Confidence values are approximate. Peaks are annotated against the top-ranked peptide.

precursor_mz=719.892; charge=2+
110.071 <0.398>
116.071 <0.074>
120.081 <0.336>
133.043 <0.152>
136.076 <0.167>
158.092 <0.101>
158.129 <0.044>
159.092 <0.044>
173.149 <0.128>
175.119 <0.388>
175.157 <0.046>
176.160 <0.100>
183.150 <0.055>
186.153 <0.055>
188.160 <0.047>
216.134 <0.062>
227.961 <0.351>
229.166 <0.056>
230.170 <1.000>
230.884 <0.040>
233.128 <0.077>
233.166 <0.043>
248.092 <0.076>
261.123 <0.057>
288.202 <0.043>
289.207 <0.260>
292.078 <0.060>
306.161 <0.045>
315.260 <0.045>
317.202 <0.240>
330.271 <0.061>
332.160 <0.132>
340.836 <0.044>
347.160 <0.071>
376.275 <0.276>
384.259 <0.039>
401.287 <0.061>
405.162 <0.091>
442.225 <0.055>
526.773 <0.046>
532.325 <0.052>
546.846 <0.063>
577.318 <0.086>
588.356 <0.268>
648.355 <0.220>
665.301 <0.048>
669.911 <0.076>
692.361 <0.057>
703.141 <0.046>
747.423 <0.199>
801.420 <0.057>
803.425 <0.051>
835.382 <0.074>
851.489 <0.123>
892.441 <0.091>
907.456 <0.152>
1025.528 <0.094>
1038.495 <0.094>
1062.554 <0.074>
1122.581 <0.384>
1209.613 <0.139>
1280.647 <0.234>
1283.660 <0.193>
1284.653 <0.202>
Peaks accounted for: 175.119 y1 +R, 288.202 y2 +I, 401.287 y3 +L, 532.325 y4 +M, 692.361 y5 +C(cam), 1025.528 y8 +YAV, 1122.581 y9 +P, 317.202 b1 +(tmt)-S, 577.318 b3 +PY, 648.355 b4 +A, 747.423 b5 +V, 907.456 b6 +C(cam), 1038.495 b7 +M, 158.092 y1-NH3, 384.259 y3-NH3, 289.207 a1, 332.160 int(PYA), 405.162 int(C(cam)ML), 133.043 immonium C(cam), 136.076 immonium Y, 230.170 cleaved tag
Match: (tmt)-SPYAVC(cam)MLIR [0.99]
Elemental formula: C61[13C]4H108N15[15N]O16S2
Explained intensity: 47%
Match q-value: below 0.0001
Measured neutral mass: 1437.769 Da

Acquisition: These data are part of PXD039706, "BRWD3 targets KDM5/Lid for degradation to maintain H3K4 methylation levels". Sample species: Drosophila melanogaster. The study asks how the Cul4-DDB1 substrate receptor BRWD3 controls H3K4 methylation in Drosophila. Anti-HA immunoprecipitates from embryos expressing BRWD3-HA and from Oregon-R control embryos (three biological replicates each) were TMT-labelled, pooled and analysed together to find BRWD3 interactors. The sample: material: embryos; time: 18-24 h after egg laying; extract: anti-HA immunoprecipitation; mixed conditions: BRWD3-HA IP and Oregon-R control IP, 3 replicates each. Peptides were generated by digestion with trypsin. Instrument: Orbitrap Fusion (fragmentation by HCD).